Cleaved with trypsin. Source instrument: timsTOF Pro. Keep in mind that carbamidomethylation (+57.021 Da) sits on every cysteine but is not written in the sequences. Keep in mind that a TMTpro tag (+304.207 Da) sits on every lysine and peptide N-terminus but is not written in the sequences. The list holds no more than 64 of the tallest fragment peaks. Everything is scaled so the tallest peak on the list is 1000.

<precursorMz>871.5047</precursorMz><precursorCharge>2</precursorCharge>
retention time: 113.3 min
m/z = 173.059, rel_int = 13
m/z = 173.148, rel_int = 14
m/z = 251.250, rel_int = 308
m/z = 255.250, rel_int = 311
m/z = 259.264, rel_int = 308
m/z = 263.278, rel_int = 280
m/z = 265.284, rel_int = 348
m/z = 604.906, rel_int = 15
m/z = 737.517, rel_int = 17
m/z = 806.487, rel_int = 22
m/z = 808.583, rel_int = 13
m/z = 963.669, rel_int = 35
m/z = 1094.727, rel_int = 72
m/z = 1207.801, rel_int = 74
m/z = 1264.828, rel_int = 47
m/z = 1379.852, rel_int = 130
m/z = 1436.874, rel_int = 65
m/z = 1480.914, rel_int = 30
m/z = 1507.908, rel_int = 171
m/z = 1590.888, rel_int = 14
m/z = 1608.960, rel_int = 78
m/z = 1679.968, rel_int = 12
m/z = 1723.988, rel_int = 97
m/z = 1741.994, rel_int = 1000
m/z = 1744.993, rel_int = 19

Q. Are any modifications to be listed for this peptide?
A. No.

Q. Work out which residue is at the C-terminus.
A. D, that is, aspartate.

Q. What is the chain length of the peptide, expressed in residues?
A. Residues: 11.

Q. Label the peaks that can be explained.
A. 737.517 (b1); 963.669 (b3); 1094.727 (b4); 1207.801 (b5); 1264.828 (b6); 1379.852 (b7); 1436.874 (b8); 1507.908 (b9); 1608.960 (b10); 1741.994 (parent)

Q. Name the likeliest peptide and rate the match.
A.
  KIIMIGDGATD: high